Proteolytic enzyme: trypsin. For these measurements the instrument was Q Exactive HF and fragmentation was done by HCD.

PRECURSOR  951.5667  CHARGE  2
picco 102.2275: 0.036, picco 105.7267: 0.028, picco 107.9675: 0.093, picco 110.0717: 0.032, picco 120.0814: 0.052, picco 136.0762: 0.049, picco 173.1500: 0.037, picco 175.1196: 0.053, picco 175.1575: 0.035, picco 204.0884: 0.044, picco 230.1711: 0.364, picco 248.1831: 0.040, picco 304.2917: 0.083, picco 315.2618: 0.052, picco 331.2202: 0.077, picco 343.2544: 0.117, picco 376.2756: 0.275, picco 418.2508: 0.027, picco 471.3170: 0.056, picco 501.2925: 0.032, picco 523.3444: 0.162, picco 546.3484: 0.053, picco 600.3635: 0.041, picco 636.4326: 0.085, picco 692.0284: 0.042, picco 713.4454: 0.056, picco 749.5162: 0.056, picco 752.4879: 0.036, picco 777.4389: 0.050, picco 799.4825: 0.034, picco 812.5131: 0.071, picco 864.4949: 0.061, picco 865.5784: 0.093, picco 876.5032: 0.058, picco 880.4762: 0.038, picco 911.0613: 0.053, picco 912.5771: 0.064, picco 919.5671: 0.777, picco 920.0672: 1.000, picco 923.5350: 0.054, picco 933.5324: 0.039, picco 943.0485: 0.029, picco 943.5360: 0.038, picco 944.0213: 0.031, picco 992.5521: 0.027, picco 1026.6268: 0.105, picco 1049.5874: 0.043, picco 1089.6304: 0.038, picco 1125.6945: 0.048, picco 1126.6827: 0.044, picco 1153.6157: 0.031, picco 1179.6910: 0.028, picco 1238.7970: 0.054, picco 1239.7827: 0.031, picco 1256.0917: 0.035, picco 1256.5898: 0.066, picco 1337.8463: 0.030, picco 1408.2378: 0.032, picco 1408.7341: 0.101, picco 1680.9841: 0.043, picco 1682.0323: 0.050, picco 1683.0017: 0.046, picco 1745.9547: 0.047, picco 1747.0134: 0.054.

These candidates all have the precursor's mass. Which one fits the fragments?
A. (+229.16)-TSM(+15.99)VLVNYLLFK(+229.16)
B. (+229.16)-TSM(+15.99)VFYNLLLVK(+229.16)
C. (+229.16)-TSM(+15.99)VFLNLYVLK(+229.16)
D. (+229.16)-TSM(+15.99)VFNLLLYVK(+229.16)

A - (+229.16)-TSM(+15.99)VLVNYLLFK(+229.16). Matched b and y ions by option: 13 for A, 5 for B, 5 for C and 5 for D.

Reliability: near certain, 99%
Labelled peaks:
m/z 120.0814: imm(F)
m/z 136.0762: imm(Y)
m/z 230.1711: whole tag
m/z 331.2202: b1
m/z 376.2756: y1
m/z 418.2508: b2
m/z 523.3444: y2
m/z 636.4326: y3
m/z 713.4454: b5-64
m/z 749.5162: y4
m/z 777.4389: b5
m/z 812.5131: b6-64
m/z 876.5032: b6
m/z 912.5771: y5
m/z 919.5671: precursor-64(2+)
m/z 920.0672: precursor-64(2+)+i
m/z 943.0485: precursor-17(2+)
m/z 1026.6268: y6
m/z 1125.6945: y7
m/z 1153.6157: b8
m/z 1337.8463: y9